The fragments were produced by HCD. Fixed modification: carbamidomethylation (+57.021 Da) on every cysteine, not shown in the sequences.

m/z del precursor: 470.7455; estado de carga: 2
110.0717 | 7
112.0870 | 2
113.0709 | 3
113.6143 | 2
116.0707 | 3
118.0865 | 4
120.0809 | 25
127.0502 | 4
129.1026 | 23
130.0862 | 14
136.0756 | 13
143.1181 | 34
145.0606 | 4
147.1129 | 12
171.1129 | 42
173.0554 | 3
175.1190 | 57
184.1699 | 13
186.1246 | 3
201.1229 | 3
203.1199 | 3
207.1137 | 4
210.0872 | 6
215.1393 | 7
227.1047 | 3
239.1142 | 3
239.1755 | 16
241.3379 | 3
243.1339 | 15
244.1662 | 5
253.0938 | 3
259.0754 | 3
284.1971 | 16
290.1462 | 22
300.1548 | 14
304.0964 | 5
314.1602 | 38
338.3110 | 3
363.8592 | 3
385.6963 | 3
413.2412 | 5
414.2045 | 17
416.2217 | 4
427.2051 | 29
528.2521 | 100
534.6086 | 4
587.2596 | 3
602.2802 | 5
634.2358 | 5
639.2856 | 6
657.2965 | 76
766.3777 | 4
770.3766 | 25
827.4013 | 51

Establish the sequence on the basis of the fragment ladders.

Precursor at m/z 470.7455 and 2+, hence neutral mass 939.476 Da.

From the C-terminus, the y series, with water plus one proton (19.018) as its origin:
y1 175.1190: +156.1012 = R
y2 290.1462: +115.0272 = D
y3 427.2051: +137.0589 = H
y4 528.2521: +101.0470 = T
y5 657.2965: +129.0444 = E
y6 770.3766: +113.0801 = L/I
y7 827.4013: +57.0247 = G
Mass difference, last y ion to MH+: 113.08 = L/I

b-ion ladder, read starting at the N-terminus, from a single proton (1.007):
b2 171.1129: +170.1056 = a gap, perhaps A + V, or G + L/I
b3 284.1971: +113.0842 = L/I
b4 413.2412: +129.0441 = E
b ion 766.3777: +353.1365 = an open gap
The whole peptide (MH+ - H2O) lies 156.10 above the last b ion, matching R

The matched sequence, LGLETHDR, has a theoretical mass of 939.477 Da. These steps cannot tell L from I.

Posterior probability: 0.99
Peak identities: 110.0717 is imm H, 112.0870 is imm R-NH3, 143.1181 is a2, 171.1129 is b2, 175.1190 is y1, 215.1393 is int LE-CO, 239.1142 is int TH, 243.1339 is int LE, 253.0938 is int HD, 284.1971 is b3, 290.1462 is y2, 300.1548 is int GLE, 385.6963 is y6(2+), 413.2412 is b4, 414.2045 is y7(2+), 427.2051 is y3, 528.2521 is y4, 639.2856 is y5-H2O, 657.2965 is y5, 766.3777 is b7, 770.3766 is y6, 827.4013 is y7